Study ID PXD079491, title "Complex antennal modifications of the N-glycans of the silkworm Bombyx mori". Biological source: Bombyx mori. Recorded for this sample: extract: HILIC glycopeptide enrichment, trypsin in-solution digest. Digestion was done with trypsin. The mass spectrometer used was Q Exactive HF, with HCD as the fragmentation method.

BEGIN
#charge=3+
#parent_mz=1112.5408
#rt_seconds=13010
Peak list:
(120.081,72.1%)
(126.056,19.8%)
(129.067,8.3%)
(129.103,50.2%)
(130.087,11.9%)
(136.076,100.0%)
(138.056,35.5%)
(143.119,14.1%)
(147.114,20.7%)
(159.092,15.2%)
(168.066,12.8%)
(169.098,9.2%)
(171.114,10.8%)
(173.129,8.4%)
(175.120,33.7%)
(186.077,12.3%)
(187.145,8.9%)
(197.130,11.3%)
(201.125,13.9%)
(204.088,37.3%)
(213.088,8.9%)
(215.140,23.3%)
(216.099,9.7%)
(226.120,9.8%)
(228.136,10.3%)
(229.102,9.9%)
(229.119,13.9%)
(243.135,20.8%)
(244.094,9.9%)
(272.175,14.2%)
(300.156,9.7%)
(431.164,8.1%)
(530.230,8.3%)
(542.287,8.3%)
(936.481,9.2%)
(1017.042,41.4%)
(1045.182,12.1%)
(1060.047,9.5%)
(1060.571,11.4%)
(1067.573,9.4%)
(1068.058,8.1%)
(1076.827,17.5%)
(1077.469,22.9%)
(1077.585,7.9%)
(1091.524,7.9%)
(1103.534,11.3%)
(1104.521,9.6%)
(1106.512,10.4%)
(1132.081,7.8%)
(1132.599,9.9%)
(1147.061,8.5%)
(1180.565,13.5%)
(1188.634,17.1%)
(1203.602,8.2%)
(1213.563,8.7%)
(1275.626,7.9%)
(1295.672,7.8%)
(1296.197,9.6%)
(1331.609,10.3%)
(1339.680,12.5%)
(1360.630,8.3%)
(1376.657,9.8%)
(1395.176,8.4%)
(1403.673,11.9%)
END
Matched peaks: 129.103: y1-H2O, 130.087: y1-NH3, 147.114: y1, 431.164: b4, 530.230: b5, 936.481: y17-NH3++, 1017.042: y19++, 1045.182: y28+++, 1106.512: precursor-H2O+++, 1339.680: y12, 1395.176: y25-NH3++, 1403.673: y25++
Best hit: SDPMVQC[Carbamidomethyl]INEESGEHIVAGAGELHLEIC[Carbamidomethyl]LK
Conf.: weak, 60%
Alternative assignments: -